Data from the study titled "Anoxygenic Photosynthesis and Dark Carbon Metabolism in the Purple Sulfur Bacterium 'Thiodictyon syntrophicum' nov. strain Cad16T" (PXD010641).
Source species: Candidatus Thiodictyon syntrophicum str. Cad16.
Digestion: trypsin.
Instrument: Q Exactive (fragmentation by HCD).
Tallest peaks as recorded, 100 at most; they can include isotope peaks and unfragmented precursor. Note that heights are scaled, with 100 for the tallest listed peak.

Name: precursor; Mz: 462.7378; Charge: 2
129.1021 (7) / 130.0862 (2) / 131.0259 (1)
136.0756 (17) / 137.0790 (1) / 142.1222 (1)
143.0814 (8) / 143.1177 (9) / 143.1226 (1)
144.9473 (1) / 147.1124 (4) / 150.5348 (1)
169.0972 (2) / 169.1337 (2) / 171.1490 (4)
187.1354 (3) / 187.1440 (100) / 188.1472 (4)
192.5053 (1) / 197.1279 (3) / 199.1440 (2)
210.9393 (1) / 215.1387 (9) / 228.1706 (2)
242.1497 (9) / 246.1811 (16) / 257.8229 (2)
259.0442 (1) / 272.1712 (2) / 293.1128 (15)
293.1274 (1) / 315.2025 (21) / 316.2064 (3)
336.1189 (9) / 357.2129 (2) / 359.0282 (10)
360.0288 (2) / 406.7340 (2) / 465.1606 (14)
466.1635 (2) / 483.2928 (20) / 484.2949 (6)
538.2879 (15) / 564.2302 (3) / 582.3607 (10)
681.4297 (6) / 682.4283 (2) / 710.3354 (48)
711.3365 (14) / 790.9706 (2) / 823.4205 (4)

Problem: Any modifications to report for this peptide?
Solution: None to report.

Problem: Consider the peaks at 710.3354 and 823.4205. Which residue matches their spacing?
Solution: The gap comes to 113.0851. The residue that fits is leucine or isoleucine (L/I), residue mass 113.0841.

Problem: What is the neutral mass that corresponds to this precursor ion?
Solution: Using (m/z − 1.00728) × 2, the mass is 923.461 Da.

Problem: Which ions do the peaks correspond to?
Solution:
ion	m/z
y1	147.1124
y2	246.1811
y4	538.2879
y6	710.3354
y7	823.4205
b2	215.1387
y1-18	129.1021
y1-17	130.0862
y2-18	228.1706
y3-18	357.2129
b2-18	197.1279
a2	187.1440
int. YE	293.1128
int. GDY	336.1189
int. GDYE	465.1606
immonium Y	136.0756
immonium Y iso1	137.0790
a2 iso1	188.1472
int. GDYE iso1	466.1635
y6 iso1	711.3365

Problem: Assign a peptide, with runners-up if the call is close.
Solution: TLGDYEVK - 99%

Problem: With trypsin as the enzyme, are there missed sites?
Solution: Missed sites: 0.

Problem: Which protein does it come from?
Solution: Sulfurtransferase TusC (THSYN_22530, A0A2K8UCY9), residues 71 to 78.